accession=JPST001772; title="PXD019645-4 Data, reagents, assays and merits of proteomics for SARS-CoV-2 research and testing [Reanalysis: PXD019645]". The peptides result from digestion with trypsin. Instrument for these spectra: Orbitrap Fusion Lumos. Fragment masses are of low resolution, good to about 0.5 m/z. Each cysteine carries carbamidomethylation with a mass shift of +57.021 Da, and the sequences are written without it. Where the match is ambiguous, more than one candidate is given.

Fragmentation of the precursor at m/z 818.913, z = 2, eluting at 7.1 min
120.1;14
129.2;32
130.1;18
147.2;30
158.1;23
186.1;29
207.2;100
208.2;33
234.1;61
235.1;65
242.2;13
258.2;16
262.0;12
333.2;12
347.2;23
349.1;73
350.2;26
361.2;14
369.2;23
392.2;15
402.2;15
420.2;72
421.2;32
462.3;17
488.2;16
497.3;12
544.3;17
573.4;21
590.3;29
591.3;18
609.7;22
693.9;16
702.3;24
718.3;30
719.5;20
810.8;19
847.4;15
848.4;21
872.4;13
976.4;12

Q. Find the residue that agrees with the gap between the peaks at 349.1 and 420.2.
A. The residue mass of alanine (A) is 71.0, which matches the gap of 71.1.

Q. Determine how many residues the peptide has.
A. Length: 14 residues.

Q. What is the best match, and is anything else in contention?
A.
- SFNALQEEKQDLSK (prob. 0.99)

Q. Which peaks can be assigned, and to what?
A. 120.1 F immonium | 129.2 y1-H2O | 147.2 y1 | 207.2 a2 | 234.1 y2 | 235.1 b2 | 347.2 y3 | 349.1 b3 | 392.2 a4 | 402.2 b4-H2O | 420.2 b4 | 462.3 y4 | 590.3 y5 | 609.7 y10++ | 702.3 y12++ or b12++ | 718.3 y6 | 847.4 y7 | 976.4 y8

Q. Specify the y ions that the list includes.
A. y1, y2, y3, y4, y5, y6, y7, y8 and y10.